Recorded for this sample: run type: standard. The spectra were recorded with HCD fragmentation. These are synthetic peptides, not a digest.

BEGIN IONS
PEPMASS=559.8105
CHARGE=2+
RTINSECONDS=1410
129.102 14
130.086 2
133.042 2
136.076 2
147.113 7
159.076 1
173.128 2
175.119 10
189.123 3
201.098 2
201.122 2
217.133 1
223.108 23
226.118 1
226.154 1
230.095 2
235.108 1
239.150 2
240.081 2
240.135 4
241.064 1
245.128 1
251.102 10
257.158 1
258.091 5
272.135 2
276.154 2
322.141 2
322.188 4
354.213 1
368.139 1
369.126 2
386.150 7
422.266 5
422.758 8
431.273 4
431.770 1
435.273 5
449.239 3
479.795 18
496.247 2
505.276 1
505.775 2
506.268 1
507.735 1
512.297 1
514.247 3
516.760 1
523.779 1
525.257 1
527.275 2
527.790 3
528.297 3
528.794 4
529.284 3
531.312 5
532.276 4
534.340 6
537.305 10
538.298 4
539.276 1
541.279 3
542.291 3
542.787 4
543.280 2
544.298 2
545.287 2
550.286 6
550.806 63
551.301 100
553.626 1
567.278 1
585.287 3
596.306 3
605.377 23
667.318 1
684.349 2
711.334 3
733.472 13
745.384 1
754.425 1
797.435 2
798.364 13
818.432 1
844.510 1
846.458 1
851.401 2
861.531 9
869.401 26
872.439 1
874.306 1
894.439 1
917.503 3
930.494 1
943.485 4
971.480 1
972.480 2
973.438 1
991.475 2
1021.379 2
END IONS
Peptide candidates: {"C(+57.02)PQKAVIFR": "99%"}
Mods: carbamidomethylation on C1
Explained intensity: 55%
Cleavages seen: 8 of 8
Neutral mass: 1117.606 Da
Residues the ladder does not order: none
Marked peaks:
a1: 133.042
y1: 175.119
internal PQ: 226.118
a2: 230.095
b2-H2O: 240.081
b2: 258.091
y2: 322.188
internal PQK: 354.213
b3-H2O: 368.139
b3-NH3: 369.126
b3: 386.150
y7-NH3(2+): 422.758
y7(2+): 431.273
y3: 435.273
y8(2+): 479.795
b4: 514.247
y4: 534.340
parent-H2O(2+): 550.806
parent-NH3(2+): 551.301
b5: 585.287
y5: 605.377
b6-NH3: 667.318
b6: 684.349
y6: 733.472
b7: 797.435
y7-NH3: 844.510
y7: 861.531